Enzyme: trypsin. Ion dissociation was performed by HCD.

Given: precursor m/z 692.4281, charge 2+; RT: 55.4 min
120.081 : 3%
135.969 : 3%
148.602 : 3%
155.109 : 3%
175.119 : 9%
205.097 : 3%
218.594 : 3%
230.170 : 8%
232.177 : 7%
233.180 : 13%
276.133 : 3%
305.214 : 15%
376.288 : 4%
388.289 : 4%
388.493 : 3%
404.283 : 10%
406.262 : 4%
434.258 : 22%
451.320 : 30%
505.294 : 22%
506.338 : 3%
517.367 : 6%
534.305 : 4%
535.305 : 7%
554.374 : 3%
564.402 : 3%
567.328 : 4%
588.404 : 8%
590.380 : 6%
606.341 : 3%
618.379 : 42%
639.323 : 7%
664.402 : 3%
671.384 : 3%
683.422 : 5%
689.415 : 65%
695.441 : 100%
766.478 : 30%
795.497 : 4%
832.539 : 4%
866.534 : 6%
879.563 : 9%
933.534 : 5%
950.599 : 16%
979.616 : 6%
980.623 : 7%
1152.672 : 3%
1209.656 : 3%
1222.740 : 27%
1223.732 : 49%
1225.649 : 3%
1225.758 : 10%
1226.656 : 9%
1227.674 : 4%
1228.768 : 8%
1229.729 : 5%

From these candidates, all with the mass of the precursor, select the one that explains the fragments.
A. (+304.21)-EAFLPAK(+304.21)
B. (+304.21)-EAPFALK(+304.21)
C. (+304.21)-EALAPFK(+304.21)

Answer: C
For the b and y ions, the match counts are 6 for A, 7 for B and 10 for C.

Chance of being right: 95%
Peak annotations: 695.44 y3; 689.42 b4; 618.38 b3; 766.48 y4; 451.32 y1; 434.26 b1; 505.29 b2; 950.60 y6; 305.21 intact tag; 879.56 y5; 590.38 a3; 683.42 p-H2O²⁺; 933.53 b6; 406.26 a1; 120.08 immonium F